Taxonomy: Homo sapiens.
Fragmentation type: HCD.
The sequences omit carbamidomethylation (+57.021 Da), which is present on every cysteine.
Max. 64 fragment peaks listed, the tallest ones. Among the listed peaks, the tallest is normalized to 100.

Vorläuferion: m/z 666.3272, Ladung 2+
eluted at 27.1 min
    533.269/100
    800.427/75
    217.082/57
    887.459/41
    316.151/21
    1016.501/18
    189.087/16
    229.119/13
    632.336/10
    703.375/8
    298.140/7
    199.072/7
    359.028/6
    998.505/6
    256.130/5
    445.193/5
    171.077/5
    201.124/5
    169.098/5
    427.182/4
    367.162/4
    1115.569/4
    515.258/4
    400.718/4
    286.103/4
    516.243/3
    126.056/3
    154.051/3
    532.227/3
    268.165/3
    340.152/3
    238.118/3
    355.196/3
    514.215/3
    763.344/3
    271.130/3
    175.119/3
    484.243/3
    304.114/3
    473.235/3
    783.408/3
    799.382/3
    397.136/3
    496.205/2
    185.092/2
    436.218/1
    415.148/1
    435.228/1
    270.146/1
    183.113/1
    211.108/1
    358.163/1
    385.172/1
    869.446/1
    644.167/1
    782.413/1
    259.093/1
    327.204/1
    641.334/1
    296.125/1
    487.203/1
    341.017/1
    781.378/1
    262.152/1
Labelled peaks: 175.119 -> y(1) +R, 262.152 -> y(2) +S, 436.218 -> y(4) +SS, 533.269 -> y(5) +P, 632.336 -> y(6) +V, 703.375 -> y(7) +A, 800.427 -> y(8) +P, 400.718 -> y(8)(2+), 887.459 -> y(9) +S, 1016.501 -> y(10) +E, 1115.569 -> y(11) +V, 217.082 -> b(2) +SE, 316.151 -> b(3) +V, 445.193 -> b(4) +E, 532.227 -> b(5) +S, 799.382 -> b(8) +PAV, 515.258 -> y(5)-H2O, 516.243 -> y(5)-NH3, 782.413 -> y(8)-H2O, 783.408 -> y(8)-NH3, 869.446 -> y(9)-H2O, 435.228 -> y(9)-H2O(2+), 199.072 -> b(2)-H2O, 298.140 -> b(3)-H2O, 427.182 -> b(4)-H2O, 514.215 -> b(5)-H2O, 781.378 -> b(8)-H2O, 189.087 -> a(2), 169.098 -> internal PA, 185.092 -> internal SP, 201.124 -> internal EV-CO, 211.108 -> internal EV-H2O, 229.119 -> internal EV, 238.118 -> internal SPA-H2O, 256.130 -> internal SPA, 268.165 -> internal PAV, 340.152 -> internal EVE-H2O, 355.196 -> internal SPAV, 358.163 -> internal EVE, 385.172 -> internal ESPA
Match: SEVESPAVPSSSR - 0.99
PTMs: none; Formula: C54H90N16O23; Calculated mass: 1330.6365 Da; Precursor error: +2.5 ppm; Cleavages seen: 10 of 12; Protein: Protein MCM10 homolog (MCM10, Q7L590); Protein positions: 589-601; Species: Homo sapiens; Neutral mass: 1330.640 Da